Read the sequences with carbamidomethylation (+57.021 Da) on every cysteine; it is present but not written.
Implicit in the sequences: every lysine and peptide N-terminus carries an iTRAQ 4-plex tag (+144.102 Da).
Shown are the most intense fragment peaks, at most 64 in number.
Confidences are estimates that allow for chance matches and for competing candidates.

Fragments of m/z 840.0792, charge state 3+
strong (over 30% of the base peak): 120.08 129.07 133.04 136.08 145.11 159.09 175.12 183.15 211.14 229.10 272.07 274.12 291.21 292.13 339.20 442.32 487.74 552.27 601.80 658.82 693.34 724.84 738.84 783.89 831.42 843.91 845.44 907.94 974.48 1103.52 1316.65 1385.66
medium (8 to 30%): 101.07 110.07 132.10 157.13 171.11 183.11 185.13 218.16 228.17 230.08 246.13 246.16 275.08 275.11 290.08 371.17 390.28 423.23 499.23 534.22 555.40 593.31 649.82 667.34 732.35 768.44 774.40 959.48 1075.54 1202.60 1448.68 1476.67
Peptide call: RLECAAEEVNCPLQVALECL
P(correct): 0.99
Molecular formula: C102[13C]3H176N29[15N]O35S3 | Intensity explained: 50% | Protein match: Tektin-5 (Tekt5, G5E8A8) | Location: 176-195 | Protein's organism: Mus musculus | Measured neutral mass: 2517.216 Da
Peak annotations: y1 132.10 | y2 292.13 | b5 774.40 | b6 845.44 | b6++ 423.23 | b7 974.48 | b7++ 487.74 | b8 1103.52 | b8++ 552.27 | b9 1202.60 | b9++ 601.80 | b10 1316.65 | b10++ 658.82 | b11 1476.67 | b11++ 738.84 | b13++ 843.91 | b14++ 907.94 | y2-H2O 274.12 | b10-H2O++ 649.82 | a8 1075.54 | a11 1448.68 | PLQ internal 339.20 | CPL internal 371.17 | CPLQ internal 499.23 | imm(Q) 101.07 | imm(C(cam)) 133.04 | whole tag 145.11

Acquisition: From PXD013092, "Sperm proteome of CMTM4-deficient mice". Sample: Mus musculus. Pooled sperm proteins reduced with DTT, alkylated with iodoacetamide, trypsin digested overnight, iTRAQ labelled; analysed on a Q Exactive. Conditions of this sample: material: sperm; itraq mix: Cmtm4 knockout and wild type. Protease: trypsin. What were the spectra measured on? Q Exactive.